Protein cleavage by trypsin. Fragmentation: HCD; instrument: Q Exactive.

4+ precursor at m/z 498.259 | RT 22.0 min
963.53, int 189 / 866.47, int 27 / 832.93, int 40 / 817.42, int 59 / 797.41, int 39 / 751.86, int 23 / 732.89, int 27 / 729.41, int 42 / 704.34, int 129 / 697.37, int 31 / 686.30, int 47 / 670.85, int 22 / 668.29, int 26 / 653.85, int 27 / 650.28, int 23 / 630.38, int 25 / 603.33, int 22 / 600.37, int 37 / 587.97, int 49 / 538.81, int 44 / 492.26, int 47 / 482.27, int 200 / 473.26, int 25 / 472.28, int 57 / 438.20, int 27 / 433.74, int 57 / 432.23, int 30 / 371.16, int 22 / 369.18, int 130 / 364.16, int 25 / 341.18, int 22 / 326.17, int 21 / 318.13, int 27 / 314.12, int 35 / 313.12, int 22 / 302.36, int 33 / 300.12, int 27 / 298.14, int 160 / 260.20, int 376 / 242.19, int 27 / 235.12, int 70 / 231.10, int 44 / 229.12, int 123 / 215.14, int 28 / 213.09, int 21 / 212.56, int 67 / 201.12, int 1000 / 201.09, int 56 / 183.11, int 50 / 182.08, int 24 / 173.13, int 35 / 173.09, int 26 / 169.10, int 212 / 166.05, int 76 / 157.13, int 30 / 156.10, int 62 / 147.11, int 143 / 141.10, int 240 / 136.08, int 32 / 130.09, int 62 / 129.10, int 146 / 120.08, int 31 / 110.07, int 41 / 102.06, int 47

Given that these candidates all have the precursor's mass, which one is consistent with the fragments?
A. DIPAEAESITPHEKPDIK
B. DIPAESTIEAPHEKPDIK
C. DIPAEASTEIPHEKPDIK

Chosen: C (DIPAEASTEIPHEKPDIK). Matching the b and y ions to the spectrum gives 16 for A, 15 for B and 19 for C.

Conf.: 99%
Fragment assignments: 102.06 Imm-E; 110.07 Imm-H; 129.10 y1-H2O; 130.09 y1-NH3; 141.10 int PA-CO; 147.11 y1; 169.10 int PA; 173.09 int AE-CO; 201.09 int AE; 201.12 a2; 213.09 int PD; 229.12 b2; 231.10 int TE; 235.12 int PH; 242.19 y2-H2O; 260.20 y2; 298.14 int PAE; 300.12 int STE-H2O; 318.13 int STE; 326.17 b3; 341.18 int KPD; 364.16 int PHE; 369.18 int PAEA; 433.74 y7++; 472.28 y4; 473.26 y8-H2O++; 482.27 y8++; 492.26 int PHEK; 538.81 y9++; 587.97 y16+++; 600.37 y5; 603.33 y10++; 653.85 y11++; 697.37 y12++; 704.34 int PHEKPD; 729.41 y6; 732.89 y13++; 797.41 y14++; 832.93 y15++; 866.47 y7; 963.53 y8